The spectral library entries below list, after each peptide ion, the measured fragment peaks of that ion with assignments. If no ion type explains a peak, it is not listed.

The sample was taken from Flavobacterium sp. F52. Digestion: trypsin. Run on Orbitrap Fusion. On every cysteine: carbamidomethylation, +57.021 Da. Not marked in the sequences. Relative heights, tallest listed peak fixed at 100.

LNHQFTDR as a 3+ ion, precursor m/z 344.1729
252.111 18 NH internal
273.120 7 y2-NH3
290.146 10 y2
347.181 7 b3-H2O
365.192 10 b3
374.163 4 y3-NH3
380.168 6 NHQ internal
391.192 41 y3
402.192 31 y6^2+
450.699 23 y7-NH3^2+
459.214 17 y7^2+
476.225 7 b4-NH3
493.249 4 b4
520.251 4 y4-H2O
521.235 5 y4-NH3
538.259 70 y4
648.308 14 y5-H2O
649.292 52 y5-NH3
666.317 100 y5
Confidence in the match: confident, 99%